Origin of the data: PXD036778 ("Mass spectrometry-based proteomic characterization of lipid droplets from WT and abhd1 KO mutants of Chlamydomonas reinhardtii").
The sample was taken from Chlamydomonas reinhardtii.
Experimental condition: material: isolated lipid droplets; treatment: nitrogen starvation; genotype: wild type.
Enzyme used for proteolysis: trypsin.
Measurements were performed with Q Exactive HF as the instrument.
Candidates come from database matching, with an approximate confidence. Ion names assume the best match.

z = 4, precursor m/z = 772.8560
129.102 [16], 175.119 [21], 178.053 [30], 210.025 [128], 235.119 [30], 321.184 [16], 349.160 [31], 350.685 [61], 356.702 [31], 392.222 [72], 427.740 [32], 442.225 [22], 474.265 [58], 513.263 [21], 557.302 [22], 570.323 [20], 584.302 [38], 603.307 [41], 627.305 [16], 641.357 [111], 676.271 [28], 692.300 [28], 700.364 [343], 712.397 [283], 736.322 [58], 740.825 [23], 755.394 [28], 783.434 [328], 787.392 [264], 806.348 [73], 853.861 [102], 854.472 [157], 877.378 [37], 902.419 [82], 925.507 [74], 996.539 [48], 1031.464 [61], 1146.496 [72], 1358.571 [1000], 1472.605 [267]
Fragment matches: 175.119 is y1 +R; 474.265 is y4 +ALD; 603.307 is y5 +E; 700.364 is y6 +P; 350.685 is y6^2; 787.392 is y7 +S; 902.419 is y8 +D; 1031.464 is y9 +E; 1146.496 is y10 +D; 1358.571 is y12 +PD; 1472.605 is y13 +N; 853.861 is y15^2 +PH; 570.323 is b6; 641.357 is b7 +A; 321.184 is b7^2; 712.397 is b8 +A; 356.702 is b8^2; 783.434 is b9 +A; 392.222 is b9^2; 854.472 is b10 +A; 427.740 is b10^2; 925.507 is b11 +A; 996.539 is b12 +A; 235.119 is int(PH); 349.160 is int(PHN); 442.225 is int(PTTAA); 513.263 is int(PTTAAA); 676.271 is int(PHNPDD)
Possible peptides:
  KAPTTAAAAAAAEEQPHNPDDEDSPEALDR (confidence 0.99)
PTMs: none
Elemental formula: C127H198N38O52
Calculated monoisotopic mass: 3087.4017 Da
Bond coverage: 18 of 29
Protein match: Urea active transporter (CHLRE_17g703800v5, A0A2K3CP57)
Location: 541-570
Observed mass: 3087.395 Da
Order taken from the database: K1-A6, E13-Q15, P16-H17, P19-D20, A27-D29